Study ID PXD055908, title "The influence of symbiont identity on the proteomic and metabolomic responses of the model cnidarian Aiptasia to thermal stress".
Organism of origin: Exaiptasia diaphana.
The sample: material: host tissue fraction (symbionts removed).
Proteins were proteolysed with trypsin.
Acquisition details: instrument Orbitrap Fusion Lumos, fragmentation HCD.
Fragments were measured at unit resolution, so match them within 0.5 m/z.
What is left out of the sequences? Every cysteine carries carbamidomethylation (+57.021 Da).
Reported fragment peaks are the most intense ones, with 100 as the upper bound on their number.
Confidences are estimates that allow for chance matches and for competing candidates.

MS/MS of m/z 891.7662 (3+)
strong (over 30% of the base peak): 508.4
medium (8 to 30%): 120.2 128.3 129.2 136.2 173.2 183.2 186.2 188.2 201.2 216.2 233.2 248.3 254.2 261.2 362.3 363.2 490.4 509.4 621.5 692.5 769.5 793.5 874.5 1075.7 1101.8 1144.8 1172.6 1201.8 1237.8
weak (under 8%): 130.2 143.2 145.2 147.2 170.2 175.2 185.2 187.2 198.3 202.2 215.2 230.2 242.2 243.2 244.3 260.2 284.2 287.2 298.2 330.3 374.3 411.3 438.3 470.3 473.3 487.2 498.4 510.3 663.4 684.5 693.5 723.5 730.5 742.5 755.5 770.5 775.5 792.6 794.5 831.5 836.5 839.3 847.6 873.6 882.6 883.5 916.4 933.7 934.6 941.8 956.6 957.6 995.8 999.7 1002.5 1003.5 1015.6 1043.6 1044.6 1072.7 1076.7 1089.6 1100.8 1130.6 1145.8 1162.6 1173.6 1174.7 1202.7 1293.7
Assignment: VTANSGFDVLCHSIESYTAIPYTK, near certain
Theoretical neutral mass: 2672.2792 Da | Matched intensity: 49% | Cleavages seen: 17 of 23 | Organism: Exaiptasia diaphana | Order not fixed by the main ion series: V1-T2, F7-D8, V9-C11, H12-I14
Fragment ions:
  147.2 y1 +K
  248.3 y2 +T
  411.3 y3 +Y
  508.4 y4 +P
  621.5 y5 +I
  692.5 y6 +A
  793.5 y7 +T
  956.6 y8 +Y
  1043.6 y9 +S
  1172.6 y10 +E
  755.5 y13^2 +HSI
  1072.7 y18^2
  1144.8 y20^2 +SG
  1201.8 y21^2 +N
  201.2 b2 +VT
  473.3 b5 +ANS
  792.6 b8 +GFD
  129.2 y1-H2O
  230.2 y2-H2O
  490.4 y4-H2O
  183.2 b2-H2O
  254.2 b3-H2O
  874.5 b9-NH3
  173.2 a2
  244.3 a3
  120.2 imm F
  136.2 imm Y
  509.4 y4 M+1
  794.5 y7 M+1
  1044.6 y9 M+1
  1173.6 y10 M+1